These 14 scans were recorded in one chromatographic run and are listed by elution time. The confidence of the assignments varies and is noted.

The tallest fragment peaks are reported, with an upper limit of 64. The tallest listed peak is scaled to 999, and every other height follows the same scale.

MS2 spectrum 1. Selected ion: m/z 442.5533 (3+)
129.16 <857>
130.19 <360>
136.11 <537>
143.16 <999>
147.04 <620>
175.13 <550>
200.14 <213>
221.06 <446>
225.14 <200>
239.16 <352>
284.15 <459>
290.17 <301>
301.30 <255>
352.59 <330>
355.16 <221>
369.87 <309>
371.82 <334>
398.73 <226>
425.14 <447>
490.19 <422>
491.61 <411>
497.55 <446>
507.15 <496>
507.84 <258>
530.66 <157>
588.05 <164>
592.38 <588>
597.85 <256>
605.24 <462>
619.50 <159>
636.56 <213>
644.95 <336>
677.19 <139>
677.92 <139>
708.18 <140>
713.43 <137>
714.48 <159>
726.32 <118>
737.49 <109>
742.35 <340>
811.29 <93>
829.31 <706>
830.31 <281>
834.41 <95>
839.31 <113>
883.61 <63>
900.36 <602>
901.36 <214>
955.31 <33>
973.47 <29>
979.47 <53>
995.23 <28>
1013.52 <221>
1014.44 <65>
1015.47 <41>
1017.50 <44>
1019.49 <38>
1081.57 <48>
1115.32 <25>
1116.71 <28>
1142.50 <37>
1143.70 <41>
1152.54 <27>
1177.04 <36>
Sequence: AAGLLASHDAEDR (99%)
Modifications: none | Calculated monoisotopic mass: 1324.6371 Da
Ions assigned:
b2	143.16
y7	829.31
y8	900.36
y11^2	592.38
y1	175.13
y9^2	507.15
y5	605.24
y4	490.19
y6	742.35
y6^2	371.82
y2	290.17
y7 isotope	830.31
y9	1013.52
y8 isotope	901.36
b3	200.14
y7-18	811.29
y9 isotope	1014.44

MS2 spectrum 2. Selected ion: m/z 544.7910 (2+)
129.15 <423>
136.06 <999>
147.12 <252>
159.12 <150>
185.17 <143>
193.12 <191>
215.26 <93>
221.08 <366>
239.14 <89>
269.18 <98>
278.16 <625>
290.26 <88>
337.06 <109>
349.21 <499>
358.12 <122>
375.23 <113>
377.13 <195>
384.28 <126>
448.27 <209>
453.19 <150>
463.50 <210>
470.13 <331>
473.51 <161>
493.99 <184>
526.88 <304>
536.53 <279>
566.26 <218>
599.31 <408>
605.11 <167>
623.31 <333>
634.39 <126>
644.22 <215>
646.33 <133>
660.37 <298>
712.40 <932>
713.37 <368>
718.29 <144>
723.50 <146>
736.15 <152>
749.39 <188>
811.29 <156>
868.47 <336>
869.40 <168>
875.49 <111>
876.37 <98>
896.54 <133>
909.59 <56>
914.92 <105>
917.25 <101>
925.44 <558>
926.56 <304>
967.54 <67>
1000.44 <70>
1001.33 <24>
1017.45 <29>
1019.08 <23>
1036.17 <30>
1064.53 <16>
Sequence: YGGVIESHVK (99%)
Modifications: none | Calculated monoisotopic mass: 1087.5662 Da
Ions assigned:
y6	712.40
b3	278.16
y9	925.44
a4	349.21
y1-18	129.15
y5	599.31
y6 isotope	713.37
b2	221.08
y8	868.47
y4	470.13
y9 isotope	926.56
y1	147.12
y9^2	463.50
b4	377.13
a2	193.12
y8 isotope	869.40
y4-17	453.19

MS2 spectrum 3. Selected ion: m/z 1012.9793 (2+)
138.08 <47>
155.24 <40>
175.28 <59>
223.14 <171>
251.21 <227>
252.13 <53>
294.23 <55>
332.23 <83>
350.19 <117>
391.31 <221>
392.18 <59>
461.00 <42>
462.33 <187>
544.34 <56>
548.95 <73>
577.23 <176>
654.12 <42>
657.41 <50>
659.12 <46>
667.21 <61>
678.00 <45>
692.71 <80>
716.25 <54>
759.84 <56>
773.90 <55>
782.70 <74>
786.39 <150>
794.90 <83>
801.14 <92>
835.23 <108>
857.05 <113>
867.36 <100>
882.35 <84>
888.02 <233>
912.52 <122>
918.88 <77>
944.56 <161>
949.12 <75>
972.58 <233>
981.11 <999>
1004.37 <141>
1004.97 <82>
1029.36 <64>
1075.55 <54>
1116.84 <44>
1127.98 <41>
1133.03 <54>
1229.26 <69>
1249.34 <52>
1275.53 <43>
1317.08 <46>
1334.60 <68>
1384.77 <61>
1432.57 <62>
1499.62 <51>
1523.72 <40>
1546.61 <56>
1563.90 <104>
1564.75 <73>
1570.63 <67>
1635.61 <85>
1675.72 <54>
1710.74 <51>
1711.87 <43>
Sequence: HLVENNKDM(+15.99)VHDDAPFK (99%)
Modifications: oxidation on M9 | Calculated monoisotopic mass: 2023.9422 Da
Ions assigned:
y15^2	888.02
b2	251.21
y3	391.31
y4	462.33
y5	577.23
a2	223.14
y16^2	944.56
precursor-18^2	1004.37
b3	350.19
b7	835.23
b13	1563.90
b3-18	332.23
b13 isotope	1564.75
y12	1432.57
y3 isotope	392.18
y2	294.23
y9	1075.55
y14	1675.72

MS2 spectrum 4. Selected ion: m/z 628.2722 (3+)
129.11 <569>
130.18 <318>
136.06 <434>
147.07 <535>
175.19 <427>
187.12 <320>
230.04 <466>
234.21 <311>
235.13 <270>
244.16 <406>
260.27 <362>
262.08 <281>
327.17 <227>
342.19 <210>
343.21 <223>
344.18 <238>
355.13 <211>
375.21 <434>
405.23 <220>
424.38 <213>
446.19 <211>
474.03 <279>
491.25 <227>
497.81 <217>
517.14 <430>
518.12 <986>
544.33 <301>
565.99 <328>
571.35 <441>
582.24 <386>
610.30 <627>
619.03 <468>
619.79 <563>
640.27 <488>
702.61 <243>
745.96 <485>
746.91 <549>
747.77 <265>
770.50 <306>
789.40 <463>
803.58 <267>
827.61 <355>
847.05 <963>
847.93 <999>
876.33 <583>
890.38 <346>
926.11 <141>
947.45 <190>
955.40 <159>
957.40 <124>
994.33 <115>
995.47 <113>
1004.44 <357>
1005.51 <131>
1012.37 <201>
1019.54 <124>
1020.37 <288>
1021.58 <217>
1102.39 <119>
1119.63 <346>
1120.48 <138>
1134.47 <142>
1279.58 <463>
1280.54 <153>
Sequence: NDNFIC(+57.02)DGASYNHDIK (99%)
Modifications: carbamidomethylation on C6 | Calculated monoisotopic mass: 1881.7952 Da
Ions assigned:
y7	876.33
y1-18	129.11
y1	147.07
y11^2	640.27
b13-18^2	745.96
b2	230.04
y6	789.40
y11	1279.58
Imm-Y	136.06
y3	375.21
y2	260.27
y9	1004.44
y14^2	827.61
y10	1119.63
y13^2	770.50
y8^2 or b4-17	474.03
b3	344.18
b4	491.25
b3-17	327.17
y8	947.45
y11 isotope	1280.54
y10 isotope	1120.48
y9 isotope	1005.51

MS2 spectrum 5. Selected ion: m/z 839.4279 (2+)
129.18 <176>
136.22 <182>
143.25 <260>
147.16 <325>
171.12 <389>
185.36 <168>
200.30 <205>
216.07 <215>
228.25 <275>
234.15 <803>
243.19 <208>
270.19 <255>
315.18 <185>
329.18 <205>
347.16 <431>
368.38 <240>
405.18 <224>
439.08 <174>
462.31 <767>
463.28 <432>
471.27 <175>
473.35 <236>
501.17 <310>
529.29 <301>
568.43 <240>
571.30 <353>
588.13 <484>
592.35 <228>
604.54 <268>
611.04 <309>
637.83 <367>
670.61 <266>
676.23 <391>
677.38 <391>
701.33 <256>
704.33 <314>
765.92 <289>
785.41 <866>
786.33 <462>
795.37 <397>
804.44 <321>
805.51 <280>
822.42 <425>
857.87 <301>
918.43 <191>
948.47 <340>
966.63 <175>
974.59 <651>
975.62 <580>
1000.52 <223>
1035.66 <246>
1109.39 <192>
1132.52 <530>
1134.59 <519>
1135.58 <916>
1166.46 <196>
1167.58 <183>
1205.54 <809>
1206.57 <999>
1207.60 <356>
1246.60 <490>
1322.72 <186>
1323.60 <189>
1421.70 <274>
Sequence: VASSQAC(+57.02)GLQTIDISK (99%)
Modifications: carbamidomethylation on C7 | Calculated monoisotopic mass: 1676.8403 Da
Ions assigned:
y11	1205.54
y2	234.15
y4	462.31
y9	974.59
y10	1134.59
y3	347.16
b2	171.12
y1	147.16
y7	804.44
b7	704.33
a2	143.25
b5	473.35
y2-18	216.07
y3-18	329.18
y1-18	129.18

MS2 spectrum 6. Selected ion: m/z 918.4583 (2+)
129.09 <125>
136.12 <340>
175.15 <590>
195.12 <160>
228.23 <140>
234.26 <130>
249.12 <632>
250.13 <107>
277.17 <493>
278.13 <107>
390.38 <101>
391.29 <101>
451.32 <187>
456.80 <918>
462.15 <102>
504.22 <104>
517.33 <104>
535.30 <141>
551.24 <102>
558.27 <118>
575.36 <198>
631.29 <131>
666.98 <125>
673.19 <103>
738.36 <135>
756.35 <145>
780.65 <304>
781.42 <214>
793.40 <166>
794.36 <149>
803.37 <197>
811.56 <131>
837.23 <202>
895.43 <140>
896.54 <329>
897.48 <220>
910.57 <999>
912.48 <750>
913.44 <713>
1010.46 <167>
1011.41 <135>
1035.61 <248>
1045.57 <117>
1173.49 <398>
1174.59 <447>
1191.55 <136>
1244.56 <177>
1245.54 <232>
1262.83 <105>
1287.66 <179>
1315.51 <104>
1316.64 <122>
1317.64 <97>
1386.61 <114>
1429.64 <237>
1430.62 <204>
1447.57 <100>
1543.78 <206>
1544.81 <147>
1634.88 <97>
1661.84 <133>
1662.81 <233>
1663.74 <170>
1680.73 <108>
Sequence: YILNAAYDTGFRFER (99%)
Modifications: none | Calculated monoisotopic mass: 1834.9002 Da
Ions assigned:
y7^2	456.80
y7	912.48
a2	249.12
y1	175.15
b2	277.17
y13^2	780.65
y12-17	1429.64
y12-17 isotope	1430.62
y14^2	837.23
b5	575.36
y3	451.32
y10-17	1244.56
y8-17	1010.46
y6-18	793.40
y7-17	895.43
y8-17 isotope	1011.41
b14	1661.84
y10^2	631.29
y6	811.56
y11^2	666.98
b5-17	558.27
b4	504.22
b3	390.38

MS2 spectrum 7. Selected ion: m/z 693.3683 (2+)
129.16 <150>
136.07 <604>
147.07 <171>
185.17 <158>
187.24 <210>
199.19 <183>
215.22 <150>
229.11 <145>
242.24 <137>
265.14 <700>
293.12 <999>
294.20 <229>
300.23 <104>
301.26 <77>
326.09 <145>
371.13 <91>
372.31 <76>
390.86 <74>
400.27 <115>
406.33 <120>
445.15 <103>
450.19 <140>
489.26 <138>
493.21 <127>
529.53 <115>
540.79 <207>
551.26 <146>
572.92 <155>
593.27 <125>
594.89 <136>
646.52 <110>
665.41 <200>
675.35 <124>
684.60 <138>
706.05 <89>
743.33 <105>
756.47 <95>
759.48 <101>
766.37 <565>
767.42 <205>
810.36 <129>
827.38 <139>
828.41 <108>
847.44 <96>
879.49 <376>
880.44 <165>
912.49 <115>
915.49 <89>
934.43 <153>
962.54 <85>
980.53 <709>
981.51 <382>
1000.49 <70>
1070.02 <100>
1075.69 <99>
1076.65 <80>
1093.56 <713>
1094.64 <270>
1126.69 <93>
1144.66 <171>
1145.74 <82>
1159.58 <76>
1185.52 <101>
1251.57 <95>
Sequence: YEITLTNTFGVK (99%)
Modifications: none | Calculated monoisotopic mass: 1384.7238 Da
Ions assigned:
b2	293.12
y10	1093.56
y9	980.53
a2	265.14
y7	766.37
y9 isotope	981.51
y8	879.49
y10 isotope	1094.64
y7 isotope	767.42
y6	665.41
y1	147.07
y8 isotope	880.44
y1-18	129.16
y5	551.26
y2-17	229.11
y4	450.19
precursor-18^2	684.60
b4-18	489.26
y9-18	962.54

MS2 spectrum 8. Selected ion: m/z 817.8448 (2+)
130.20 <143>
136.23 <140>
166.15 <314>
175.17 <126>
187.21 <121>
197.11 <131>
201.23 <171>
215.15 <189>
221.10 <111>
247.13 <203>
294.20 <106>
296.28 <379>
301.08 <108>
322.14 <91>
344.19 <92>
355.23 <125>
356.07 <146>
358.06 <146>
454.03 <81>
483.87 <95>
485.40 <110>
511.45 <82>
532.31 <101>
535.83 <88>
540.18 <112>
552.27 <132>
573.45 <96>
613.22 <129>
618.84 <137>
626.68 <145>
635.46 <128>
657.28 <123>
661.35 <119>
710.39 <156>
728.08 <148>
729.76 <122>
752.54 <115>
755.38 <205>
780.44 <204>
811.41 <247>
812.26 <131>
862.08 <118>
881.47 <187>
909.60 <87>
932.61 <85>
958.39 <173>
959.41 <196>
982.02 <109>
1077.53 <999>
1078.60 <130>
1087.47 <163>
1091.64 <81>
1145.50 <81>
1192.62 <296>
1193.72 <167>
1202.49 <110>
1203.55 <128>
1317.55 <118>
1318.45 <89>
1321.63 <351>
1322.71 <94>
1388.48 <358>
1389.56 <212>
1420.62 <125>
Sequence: VM(+15.99)ADDEFTC(+57.02)DLFR (90%)
Modifications: oxidation on M2 and carbamidomethylation on C9 | Calculated monoisotopic mass: 1633.6752 Da
Ions assigned:
y11	1388.48
y6	811.41
y11 isotope	1389.56
b2	247.13
y7	958.39
y8	1087.47
y5	710.39
y6 isotope	812.26
y1	175.17
y10	1317.55
y9	1202.49
y4-18	532.31
y2	322.14
y10 isotope	1318.45

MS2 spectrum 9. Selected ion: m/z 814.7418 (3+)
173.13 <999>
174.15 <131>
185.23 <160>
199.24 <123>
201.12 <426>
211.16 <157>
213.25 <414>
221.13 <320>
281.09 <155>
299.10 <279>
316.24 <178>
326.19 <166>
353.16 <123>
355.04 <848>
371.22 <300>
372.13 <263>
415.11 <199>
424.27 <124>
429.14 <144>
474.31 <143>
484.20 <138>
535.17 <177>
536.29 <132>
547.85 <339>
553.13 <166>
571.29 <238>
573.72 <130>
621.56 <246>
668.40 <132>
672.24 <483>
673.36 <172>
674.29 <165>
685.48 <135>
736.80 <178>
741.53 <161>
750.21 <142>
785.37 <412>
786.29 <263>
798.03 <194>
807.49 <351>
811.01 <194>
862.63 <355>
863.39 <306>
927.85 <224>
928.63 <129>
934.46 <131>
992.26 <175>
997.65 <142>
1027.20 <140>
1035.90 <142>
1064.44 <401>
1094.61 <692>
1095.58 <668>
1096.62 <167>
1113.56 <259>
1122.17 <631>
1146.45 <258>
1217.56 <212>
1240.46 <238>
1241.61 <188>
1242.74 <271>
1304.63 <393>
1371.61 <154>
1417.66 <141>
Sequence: SLDGSEIQNQEFPLVIHTVC(+57.02)R (99%)
Modifications: carbamidomethylation on C20 | Calculated monoisotopic mass: 2441.2009 Da
Ions assigned:
a2	173.13
y9	1094.61
y5	672.24
b2	201.12
y6	785.37
y18^2	1064.44
y9^2	547.85
y6 isotope	786.29
y10^2	621.56
b6-18	571.29
y15^2	927.85
y13-18^2	798.03
b3	316.24
y4	535.17
y16^2	992.26
y5 isotope	673.36
y8	997.65
y17^2	1035.90
y12^2	750.21

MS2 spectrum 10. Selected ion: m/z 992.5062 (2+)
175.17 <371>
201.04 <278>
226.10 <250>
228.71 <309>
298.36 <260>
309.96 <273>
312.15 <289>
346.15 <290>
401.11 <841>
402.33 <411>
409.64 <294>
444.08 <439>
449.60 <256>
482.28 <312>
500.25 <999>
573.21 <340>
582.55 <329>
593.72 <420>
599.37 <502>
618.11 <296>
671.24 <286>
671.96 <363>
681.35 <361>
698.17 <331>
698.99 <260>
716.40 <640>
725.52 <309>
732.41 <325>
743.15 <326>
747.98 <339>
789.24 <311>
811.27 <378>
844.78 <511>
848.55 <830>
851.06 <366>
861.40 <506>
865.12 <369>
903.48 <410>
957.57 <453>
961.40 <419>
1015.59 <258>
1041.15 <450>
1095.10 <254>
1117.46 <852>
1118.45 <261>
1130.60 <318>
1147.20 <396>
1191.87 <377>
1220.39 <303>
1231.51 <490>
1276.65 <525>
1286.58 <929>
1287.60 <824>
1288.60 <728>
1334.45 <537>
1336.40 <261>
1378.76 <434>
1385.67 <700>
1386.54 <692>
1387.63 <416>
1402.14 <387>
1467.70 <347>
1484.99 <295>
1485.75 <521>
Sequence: VTEAVVVGLTQGEEYSFR (90%)
Modifications: none | Calculated monoisotopic mass: 1982.9949 Da
Ions assigned:
b5	500.25
y11	1286.58
b4	401.11
y11 isotope	1287.60
y12	1385.67
y12 isotope	1386.54
b6	599.37
y1	175.17
y13^2	743.15
b5-18	482.28
b3-18	312.15
b2	201.04
y8	1015.59

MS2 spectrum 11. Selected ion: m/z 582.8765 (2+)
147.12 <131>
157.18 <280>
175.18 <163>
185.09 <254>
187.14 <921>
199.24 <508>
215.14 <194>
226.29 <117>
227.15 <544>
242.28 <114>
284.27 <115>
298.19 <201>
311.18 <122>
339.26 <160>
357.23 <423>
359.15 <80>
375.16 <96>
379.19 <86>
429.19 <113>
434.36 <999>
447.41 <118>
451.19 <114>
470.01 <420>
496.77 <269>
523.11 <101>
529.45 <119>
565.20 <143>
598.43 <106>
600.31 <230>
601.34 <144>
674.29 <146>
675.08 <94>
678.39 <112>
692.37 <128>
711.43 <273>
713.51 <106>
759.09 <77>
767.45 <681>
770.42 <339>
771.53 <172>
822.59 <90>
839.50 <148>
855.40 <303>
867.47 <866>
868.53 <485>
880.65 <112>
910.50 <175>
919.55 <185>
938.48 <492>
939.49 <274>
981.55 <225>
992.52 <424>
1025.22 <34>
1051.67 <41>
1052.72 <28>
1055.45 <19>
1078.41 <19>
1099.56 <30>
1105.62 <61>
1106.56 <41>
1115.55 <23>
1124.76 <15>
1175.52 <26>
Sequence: LIAPGLALQLR (99%)
Modifications: none | Calculated monoisotopic mass: 1163.7390 Da
Ions assigned:
y8^2	434.36
y8	867.47
b2	227.15
a2	199.24
y9	938.48
y8 isotope	868.53
y6^2	357.23
y9^2	470.01
y7	770.42
y9 isotope	939.49
y5	600.31
b3	298.19
y7 isotope	771.53
y1	175.18
b6	565.20
y6	713.51
y10	1051.67
y10 isotope	1052.72

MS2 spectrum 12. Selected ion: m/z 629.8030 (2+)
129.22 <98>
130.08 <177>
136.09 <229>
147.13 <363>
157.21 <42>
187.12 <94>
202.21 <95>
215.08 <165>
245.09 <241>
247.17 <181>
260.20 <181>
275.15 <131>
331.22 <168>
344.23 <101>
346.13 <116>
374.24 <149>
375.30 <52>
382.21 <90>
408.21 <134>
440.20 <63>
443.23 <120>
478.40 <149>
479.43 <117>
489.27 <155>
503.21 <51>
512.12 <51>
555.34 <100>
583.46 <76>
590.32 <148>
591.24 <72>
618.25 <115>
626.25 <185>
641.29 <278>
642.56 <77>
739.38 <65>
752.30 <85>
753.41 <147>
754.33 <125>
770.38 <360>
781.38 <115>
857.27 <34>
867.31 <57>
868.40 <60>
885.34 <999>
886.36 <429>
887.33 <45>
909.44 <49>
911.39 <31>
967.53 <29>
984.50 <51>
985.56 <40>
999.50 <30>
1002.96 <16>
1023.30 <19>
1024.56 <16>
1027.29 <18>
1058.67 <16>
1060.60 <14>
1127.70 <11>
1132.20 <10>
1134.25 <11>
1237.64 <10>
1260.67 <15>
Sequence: (-17.03)-QYVDEYFAIK (99%)
Modifications: cyclisation to pyroglutamate on the N-terminus | Calculated monoisotopic mass: 1257.5918 Da
Ions assigned:
y7	885.34
y7 isotope	886.36
y1	147.13
y6	770.38
y5	641.29
Imm-Y	136.09
a2	247.17
y2	260.20
y1-17	130.08
y3	331.22
b4	489.27
y4	478.40
b3	374.24
a5	590.32
y6-17 or a6	753.41
b2	275.15
y7^2	443.23
a3	346.13
b6	781.38
b5	618.25
y1-18	129.22
y7-17	868.40
y7-18	867.31
b3 isotope	375.30
y8	984.50
y8 isotope	985.56
b7-17	911.39
b8	999.50
y8-17	967.53

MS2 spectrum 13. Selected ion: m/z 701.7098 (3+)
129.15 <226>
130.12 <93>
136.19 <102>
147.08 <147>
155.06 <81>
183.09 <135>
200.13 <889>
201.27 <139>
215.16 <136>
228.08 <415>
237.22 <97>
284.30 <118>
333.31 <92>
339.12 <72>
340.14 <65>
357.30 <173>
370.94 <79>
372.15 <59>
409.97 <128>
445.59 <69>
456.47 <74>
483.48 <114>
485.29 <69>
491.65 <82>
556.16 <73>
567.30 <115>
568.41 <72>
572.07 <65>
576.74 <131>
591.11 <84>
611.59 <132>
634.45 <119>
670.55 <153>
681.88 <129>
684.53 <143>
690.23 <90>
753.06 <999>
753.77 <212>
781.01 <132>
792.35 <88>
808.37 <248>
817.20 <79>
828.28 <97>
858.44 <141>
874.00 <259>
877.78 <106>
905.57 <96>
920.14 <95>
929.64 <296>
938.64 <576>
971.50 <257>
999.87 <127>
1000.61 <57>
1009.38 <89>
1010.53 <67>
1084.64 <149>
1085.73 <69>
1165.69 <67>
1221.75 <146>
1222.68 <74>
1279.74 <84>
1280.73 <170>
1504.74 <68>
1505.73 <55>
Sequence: NIEIEPSVHLLFNTYSVK (99%)
Modifications: none | Calculated monoisotopic mass: 2102.1048 Da
Ions assigned:
y13^2	753.06
a2	200.13
y16^2	938.64
b2	228.08
b16^2 or y16-18^2	929.64
y15^2	874.00
y8	971.50
y1-18	129.15
b13^2	753.77
b3	357.30
y9	1084.64
y1	147.08
y10	1221.75
y7	858.44
y10^2	611.59
b10^2	567.30
Imm-Y	136.19
y3	333.31
y10 isotope	1222.68
b3-18	339.12
y9 isotope	1085.73
y13	1504.74
y13 isotope	1505.73

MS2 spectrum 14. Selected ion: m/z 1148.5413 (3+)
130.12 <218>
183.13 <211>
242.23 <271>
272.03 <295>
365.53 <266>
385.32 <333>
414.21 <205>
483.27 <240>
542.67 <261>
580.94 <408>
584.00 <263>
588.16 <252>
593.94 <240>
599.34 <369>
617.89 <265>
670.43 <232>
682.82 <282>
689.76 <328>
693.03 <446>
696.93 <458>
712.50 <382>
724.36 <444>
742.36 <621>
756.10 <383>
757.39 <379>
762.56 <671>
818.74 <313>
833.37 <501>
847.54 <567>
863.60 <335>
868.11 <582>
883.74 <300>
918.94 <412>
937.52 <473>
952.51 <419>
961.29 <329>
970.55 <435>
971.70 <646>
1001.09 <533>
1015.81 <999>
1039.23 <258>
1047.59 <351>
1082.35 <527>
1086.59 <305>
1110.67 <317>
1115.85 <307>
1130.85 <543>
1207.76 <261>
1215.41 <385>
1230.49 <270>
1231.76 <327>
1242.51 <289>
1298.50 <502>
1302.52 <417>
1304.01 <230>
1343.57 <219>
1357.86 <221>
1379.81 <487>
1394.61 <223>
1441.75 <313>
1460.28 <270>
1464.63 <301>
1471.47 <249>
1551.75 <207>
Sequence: AFHM(+15.99)DYYHTPLMIGAAGSAYM(+15.99)INDAATILPR (80%); else AFHMDYYHTPLM(+15.99)IGAAGSAYM(+15.99)INDAATILPR (15%)
Same sequence; the site is what is uncertain.
Ions assigned, taking the likeliest candidate:
b12^2	762.56
b14^2	847.54
b11^2	696.93
y9	970.55
y5	599.34
b23^3	863.60
y3	385.32
y19^2	961.29
y13	1464.63
y2	272.03
y11	1230.49
y10^2	542.67
y27^2	1471.47
y6	670.43
b24-17^2 or b24-18^2	1343.57
y14	1551.75

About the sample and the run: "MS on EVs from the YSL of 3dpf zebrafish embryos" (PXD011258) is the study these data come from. The sample was taken from Danio rerio. Recorded for this sample: material: extracellular vesicles. Proteins were digested with trypsin. Acquired on LTQ Orbitrap with HCD. Low-resolution MS/MS; allow 0.5 m/z on fragment masses.